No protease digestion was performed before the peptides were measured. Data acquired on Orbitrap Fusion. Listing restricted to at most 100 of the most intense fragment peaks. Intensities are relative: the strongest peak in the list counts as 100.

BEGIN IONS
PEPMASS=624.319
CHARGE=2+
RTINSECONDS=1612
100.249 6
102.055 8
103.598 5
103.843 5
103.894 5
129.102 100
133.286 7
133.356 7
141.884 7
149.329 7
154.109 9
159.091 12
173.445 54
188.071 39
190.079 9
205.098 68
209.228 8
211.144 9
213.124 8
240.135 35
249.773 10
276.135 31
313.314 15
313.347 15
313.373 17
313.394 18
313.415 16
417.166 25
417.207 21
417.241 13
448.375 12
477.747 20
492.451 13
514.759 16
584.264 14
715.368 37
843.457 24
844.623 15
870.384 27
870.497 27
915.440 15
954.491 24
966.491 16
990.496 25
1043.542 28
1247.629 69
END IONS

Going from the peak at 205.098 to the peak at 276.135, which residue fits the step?
The gap comes to 71.037. The residue that fits is alanine (A), residue mass 71.037.

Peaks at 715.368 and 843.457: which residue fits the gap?
Gap 128.089: lysine (K), residue mass 128.095.

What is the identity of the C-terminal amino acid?
Tryptophan (W).

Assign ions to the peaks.
  205.098 y1 +W
  276.135 y2 +A
  990.496 y8
  715.368 b6
  843.457 b7 +K
  1043.542 b9 +EA
  240.135 b2-H2O
  954.491 b8-H2O
  477.747 b8-H2O++
  1247.629 parent
  102.055 imm(E)
  159.091 imm(W)

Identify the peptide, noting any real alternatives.
KEIEQSKEAW
How sure: 0.99